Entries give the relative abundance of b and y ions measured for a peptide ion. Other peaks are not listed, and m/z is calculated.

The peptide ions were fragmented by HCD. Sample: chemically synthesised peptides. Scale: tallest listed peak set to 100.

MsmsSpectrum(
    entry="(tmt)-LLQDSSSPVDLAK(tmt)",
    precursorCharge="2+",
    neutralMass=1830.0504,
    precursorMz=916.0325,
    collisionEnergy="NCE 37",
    mz=np.array([343.2543, 376.2757, 447.3128, 456.3383, 560.3969, 584.3969, 675.4238, 699.4238, 774.4922, 786.4559, 871.5450, 873.4879, 958.5771, 960.5200, 1045.6091, 1057.5728, 1132.6411, 1156.6411, 1247.6681, 1271.6681, 1375.7267, 1384.7521, 1455.7892, 1488.8107]),
    h=np.array([100, 74, 46, 60, 97, 32, 32, 86, 3, 21, 54, 24, 17, 33, 11, 1, 28, 8, 12, 35, 7, 8, 6, 8]),
    ann=["b_1", "y_1", "y_2", "b_2", "y_3", "b_3", "y_4", "b_4", "y_5", "b_5", "y_6", "b_6", "y_7", "b_7", "y_8", "b_8", "y_9", "b_9", "y_10", "b_10", "y_11", "b_11", "b_12", "y_12"]
)

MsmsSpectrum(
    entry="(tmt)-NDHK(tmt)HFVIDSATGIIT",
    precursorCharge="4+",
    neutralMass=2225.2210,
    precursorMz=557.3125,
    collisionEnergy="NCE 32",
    mz=np.array([120.0655, 233.1496, 364.2101, 413.2329, 446.2557, 459.2401, 477.2821, 483.9504, 522.2927, 545.8115, 551.3034, 574.9824, 608.6650, 619.3458, 627.6722, 628.3456, 665.3668, 668.8799, 725.4220, 782.9354, 826.4515, 861.9700, 912.4938, 941.0046, 942.0148, 997.5466]),
    h=np.array([37, 33, 10, 16, 26, 13, 10, 18, 57, 15, 87, 41, 20, 20, 100, 66, 7, 24, 17, 26, 11, 16, 5, 95, 46, 6]),
    ann=["y_1", "y_2", "b_5^3+", "b_6^3+", "b_7^3+", "b_2", "b_4^2+", "b_8^3+", "b_9^3+", "b_5^2+", "b_10^3+", "b_11^3+", "b_12^3+", "b_6^2+", "b_13^3+", "y_15^3+", "b_14^3+", "b_7^2+", "b_8^2+", "b_9^2+", "b_10^2+", "b_11^2+", "b_12^2+", "b_13^2+", "y_15^2+", "b_14^2+"]
)

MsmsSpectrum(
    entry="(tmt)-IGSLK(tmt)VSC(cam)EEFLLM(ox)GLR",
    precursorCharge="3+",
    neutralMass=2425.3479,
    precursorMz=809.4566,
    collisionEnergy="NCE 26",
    mz=np.array([175.1190, 288.2030, 343.2543, 345.2245, 400.2757, 479.3285, 487.3078, 492.2599, 528.8627, 572.3787, 600.3918, 605.3439, 652.3940, 716.9153, 718.4280, 781.4366, 854.9708, 865.4964, 911.5129, 913.9890, 968.0549, 970.5309, 994.5390, 1014.0470, 1041.5726, 1042.5577, 1070.0834, 1123.5817, 1126.6254, 1283.6123, 1370.6443, 1469.7126]),
    h=np.array([46, 4, 47, 16, 11, 57, 12, 6, 55, 41, 10, 6, 24, 50, 7, 88, 95, 14, 100, 8, 49, 5, 13, 8, 13, 50, 13, 5, 18, 9, 17, 6]),
    ann=["y_1", "y_2", "b_1", "y_3", "b_2", "b_5^2+", "b_3", "y_4", "b_6^2+", "b_7^2+", "b_4", "y_5", "b_8^2+", "b_9^2+", "y_6", "b_10^2+", "b_11^2+", "y_7", "b_12^2+", "y_13^2+", "b_13^2+", "y_14^2+", "y_8", "y_15^2+", "b_14^2+", "y_16^2+", "b_15^2+", "y_9", "b_16^2+", "y_10", "y_11", "y_12"]
)

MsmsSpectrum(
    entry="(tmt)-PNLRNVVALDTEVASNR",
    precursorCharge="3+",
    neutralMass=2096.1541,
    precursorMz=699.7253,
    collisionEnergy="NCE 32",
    mz=np.array([175.1190, 327.2230, 355.7292, 376.1939, 412.7506, 447.2310, 462.2849, 511.8191, 546.2994, 547.3376, 554.3500, 603.8796, 637.3409, 661.3931, 675.3420, 711.9169, 825.9725, 828.9550, 861.4910, 891.4166, 1004.5007, 1075.5378, 1174.6062]),
    h=np.array([65, 5, 15, 5, 14, 11, 13, 21, 28, 25, 4, 19, 3, 100, 15, 13, 16, 4, 14, 17, 11, 17, 7]),
    ann=["y_1", "b_1", "b_4^2+", "y_3", "b_5^2+", "y_4", "b_6^2+", "b_7^2+", "y_5", "b_8^2+", "b_3", "b_9^2+", "y_12^2+", "b_10^2+", "y_6", "b_11^2+", "b_13^2+", "y_15^2+", "b_14^2+", "y_8", "y_9", "y_10", "y_11"]
)

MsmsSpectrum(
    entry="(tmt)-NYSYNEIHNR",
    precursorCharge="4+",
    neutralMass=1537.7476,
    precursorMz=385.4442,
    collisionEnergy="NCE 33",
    mz=np.array([175.1190, 213.6140, 270.1561, 289.1619, 334.6774, 391.6988, 426.2208, 473.2305, 539.3049, 594.3085, 668.3475, 782.3904]),
    h=np.array([21, 37, 16, 34, 4, 11, 100, 5, 28, 13, 15, 7]),
    ann=["y_1", "y_3^2+", "y_4^2+", "y_2", "y_5^2+", "y_6^2+", "y_3", "y_7^2+", "y_4", "b_3", "y_5", "y_6"]
)

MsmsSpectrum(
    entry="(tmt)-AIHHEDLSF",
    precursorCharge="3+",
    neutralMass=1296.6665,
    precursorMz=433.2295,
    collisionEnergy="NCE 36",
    mz=np.array([166.0863, 253.1183, 276.1788, 301.2073, 344.7083, 409.2296, 414.2914, 466.7430, 523.2850, 551.3503, 688.4092, 932.4788]),
    h=np.array([48, 7, 2, 17, 19, 23, 46, 93, 2, 100, 3, 1]),
    ann=["y_1", "y_2", "b_3^2+", "b_1", "b_4^2+", "b_5^2+", "b_2", "b_6^2+", "b_7^2+", "b_3", "b_4", "b_6"]
)

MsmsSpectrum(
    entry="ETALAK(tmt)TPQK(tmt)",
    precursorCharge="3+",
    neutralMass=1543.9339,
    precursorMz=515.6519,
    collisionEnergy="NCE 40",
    mz=np.array([231.0975, 301.1972, 302.1347, 376.2757, 415.2187, 504.3343, 530.3500, 565.8685, 601.3871, 622.4105, 657.9291, 702.4348, 708.4529, 843.5137]),
    h=np.array([8, 17, 11, 55, 1, 33, 34, 35, 100, 12, 9, 20, 1, 3]),
    ann=["b_2", "y_3^2+", "b_3", "y_1", "b_4", "y_2", "y_5^2+", "y_6^2+", "y_3", "y_7^2+", "y_8^2+", "y_4", "y_9^2+", "b_6"]
)

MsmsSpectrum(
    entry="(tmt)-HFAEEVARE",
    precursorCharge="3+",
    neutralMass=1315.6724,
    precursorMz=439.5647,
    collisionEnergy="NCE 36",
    mz=np.array([148.0604, 184.1182, 237.6372, 257.6524, 293.1710, 304.1616, 357.6923, 367.2291, 375.1987, 422.2136, 474.2671, 514.2975, 585.3169, 603.3097, 732.3522, 803.3893, 843.4199]),
    h=np.array([1, 7, 1, 21, 10, 4, 8, 100, 19, 3, 27, 19, 11, 27, 22, 9, 2]),
    ann=["y_1", "b_1^2+", "y_4^2+", "b_2^2+", "b_3^2+", "y_2", "b_4^2+", "b_1", "y_3", "b_5^2+", "y_4", "b_2", "b_8^2+", "y_5", "y_6", "y_7", "b_5"]
)

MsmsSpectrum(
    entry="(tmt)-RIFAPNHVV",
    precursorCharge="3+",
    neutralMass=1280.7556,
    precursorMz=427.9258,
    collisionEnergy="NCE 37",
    mz=np.array([118.0863, 193.6393, 217.1547, 323.7155, 359.2341, 386.2713, 407.7605, 464.7820, 533.3114, 646.4238, 717.4609, 928.5566]),
    h=np.array([1, 2, 3, 3, 11, 3, 22, 100, 6, 1, 6, 19]),
    ann=["y_1", "b_1^2+", "y_2", "b_3^2+", "b_4^2+", "b_1", "b_5^2+", "b_6^2+", "b_7^2+", "b_3", "b_4", "b_6"]
)

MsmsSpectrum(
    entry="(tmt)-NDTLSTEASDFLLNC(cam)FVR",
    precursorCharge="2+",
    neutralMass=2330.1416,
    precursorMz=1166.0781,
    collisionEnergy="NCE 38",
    mz=np.array([175.1190, 344.2131, 421.2558, 459.2401, 560.2878, 581.2864, 673.3718, 695.3293, 760.4039, 808.4134, 861.4515, 921.4975, 990.4941, 1061.5312, 1068.5659, 1148.5632, 1263.5902, 1270.6249, 1341.6620, 1410.6586, 1470.7046, 1523.7427, 1571.7522, 1658.7843, 1872.9160]),
    h=np.array([37, 22, 6, 100, 48, 10, 29, 9, 20, 10, 8, 7, 25, 7, 64, 8, 31, 9, 15, 11, 7, 6, 8, 13, 3]),
    ann=["y_1", "b_1", "y_3", "b_2", "b_3", "y_4", "b_4", "y_5", "b_5", "y_6", "b_6", "y_7", "b_7", "b_8", "y_8", "b_9", "b_10", "y_10", "y_11", "b_11", "y_12", "b_12", "y_13", "y_14", "y_16"]
)

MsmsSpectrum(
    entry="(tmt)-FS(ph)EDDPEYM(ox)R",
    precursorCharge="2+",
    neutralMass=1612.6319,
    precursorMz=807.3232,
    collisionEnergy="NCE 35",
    mz=np.array([175.1190, 322.1544, 377.2386, 485.2177, 544.2370, 673.2796, 711.3130, 788.3065, 826.3400, 903.3334, 1129.4288]),
    h=np.array([61, 3, 61, 12, 7, 3, 100, 16, 7, 49, 8]),
    ann=["y_1", "y_2", "b_1", "y_3", "b_2", "b_3", "y_5", "b_4", "y_6", "b_5", "b_7"]
)

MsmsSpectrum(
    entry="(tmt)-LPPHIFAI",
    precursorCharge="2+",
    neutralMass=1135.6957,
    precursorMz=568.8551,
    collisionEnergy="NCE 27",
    mz=np.array([203.1390, 337.7130, 343.2543, 350.2074, 394.2550, 440.3070, 463.2915, 467.7892, 503.3078, 537.3598, 674.4187, 787.5027, 794.4559]),
    h=np.array([3, 100, 8, 6, 86, 3, 2, 57, 72, 2, 19, 9, 4]),
    ann=["y_2", "b_4^2+", "b_1", "y_3", "b_5^2+", "b_2", "y_4", "b_6^2+", "b_7^2+", "b_3", "b_4", "b_5", "y_7"]
)

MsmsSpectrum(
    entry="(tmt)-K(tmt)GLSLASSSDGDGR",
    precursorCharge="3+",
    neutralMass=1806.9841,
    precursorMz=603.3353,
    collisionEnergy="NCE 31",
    mz=np.array([175.1190, 232.1404, 294.2177, 322.7284, 379.2704, 404.1888, 422.7865, 479.3285, 514.8470, 519.2158, 558.3631, 601.8791, 606.2478, 645.3951, 693.2798, 702.9086, 731.4193, 757.5336, 780.3118, 788.9328, 817.4435, 851.3489, 957.6497, 964.4330, 1028.6869, 1051.4651, 1164.5491, 1221.5706]),
    h=np.array([5, 76, 2, 2, 10, 26, 14, 16, 21, 1, 10, 7, 3, 4, 5, 53, 4, 1, 10, 100, 7, 10, 1, 4, 2, 6, 1, 2]),
    ann=["y_1", "y_2", "b_1^2+", "b_2^2+", "b_3^2+", "y_4", "b_4^2+", "b_5^2+", "b_6^2+", "y_5", "b_7^2+", "b_8^2+", "y_6", "b_9^2+", "y_7", "b_10^2+", "b_11^2+", "b_3", "y_8", "b_12^2+", "b_13^2+", "y_9", "b_5", "y_10", "b_6", "y_11", "y_12", "y_13"]
)